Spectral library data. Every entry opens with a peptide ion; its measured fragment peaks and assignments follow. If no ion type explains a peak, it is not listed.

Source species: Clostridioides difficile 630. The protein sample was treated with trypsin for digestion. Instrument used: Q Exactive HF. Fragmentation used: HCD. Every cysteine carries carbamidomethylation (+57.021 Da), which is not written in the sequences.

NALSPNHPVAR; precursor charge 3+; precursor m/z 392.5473
110.072 | 39.9 (immonium H)
157.097 | 6.0 (int. SP-CO)
158.093 | 52.4 (a2)
167.082 | 3.2 (int. SP-H2O)
173.129 | 7.4 (int. LS-CO)
175.119 | 21.5 (y1)
185.092 | 6.2 (int. SP)
186.087 | 17.8 (b2)
201.123 | 3.4 (int. LS)
212.103 | 14.2 (int. PN)
221.642 | 15.1 (y4++)
229.130 | 9.5 (y2-NH3)
246.157 | 7.3 (y2)
252.109 | 7.1 (int. NH)
281.164 | 3.1 (b3-H2O)
282.145 | 8.4 (b3-NH3)
290.172 | 18.0 (y5++)
299.173 | 3.1 (b3)
345.223 | 10.4 (y3)
347.194 | 9.1 (y6++)
349.162 | 7.6 (int. PNH)
387.207 | 22.5 (y7-NH3++)
395.720 | 46.8 (y7++)
436.194 | 5.9 (int. SPNH)
439.236 | 34.3 (y8++)
442.278 | 100.0 (y4)
579.338 | 36.6 (y5)
693.378 | 15.6 (y6)
790.432 | 22.5 (y7)
Match confidence: confident

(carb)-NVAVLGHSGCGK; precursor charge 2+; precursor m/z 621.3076
110.072 | 12.3 (immonium H)
129.102 | 20.3 (y1-H2O)
130.061 | 3.1 (a1)
130.087 | 7.0 (y1-NH3)
143.118 | 16.8 (int. VA-CO)
147.113 | 12.4 (y1)
158.056 | 59.5 (b1)
171.113 | 8.1 (int. VA)
186.124 | 18.3 (y2-H2O)
204.135 | 4.6 (y2)
229.130 | 14.6 (a2)
257.125 | 94.8 (b2)
311.135 | 9.7 (b3-NH3)
323.143 | 3.2 (y6++)
328.162 | 100.0 (b3)
351.651 | 2.8 (y7++)
364.166 | 2.9 (y3)
421.187 | 14.6 (y4)
427.231 | 21.5 (b4)
457.727 | 7.1 (y9++)
493.251 | 10.7 (y10++)
508.220 | 32.1 (y5)
645.276 | 21.5 (y6)
684.292 | 4.3 (y7-H2O)
702.299 | 68.3 (y7)
797.376 | 7.8 (y8-H2O)
803.414 | 2.9 (b8-H2O)
815.384 | 68.4 (y8)
914.454 | 41.5 (y9)
967.479 | 3.0 (y10-H2O)
985.489 | 38.4 (y10)
Match confidence: probable

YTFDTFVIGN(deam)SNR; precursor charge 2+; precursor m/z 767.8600
120.081 | 73.8 (immonium F)
136.076 | 60.3 (immonium Y)
175.120 | 12.4 (y1)
237.124 | 43.4 (a2)
249.124 | 13.6 (int. TF)
263.103 | 11.4 (int. FD)
265.117 | 13.3 (b2)
346.138 | 8.8 (int. TFD-H2O)
364.151 | 18.5 (int. TFD)
376.195 | 100.0 (y3)
491.219 | 10.2 (y4)
548.242 | 77.8 (y5)
661.328 | 83.8 (y6)
760.392 | 66.3 (y7)
907.465 | 35.8 (y8)
1008.515 | 35.4 (y9)
1123.528 | 20.1 (y10)
1270.609 | 40.1 (y11)
Match confidence: probable
Lower-ranked matches: YTFDTFVIGNSN(deam)R - unlikely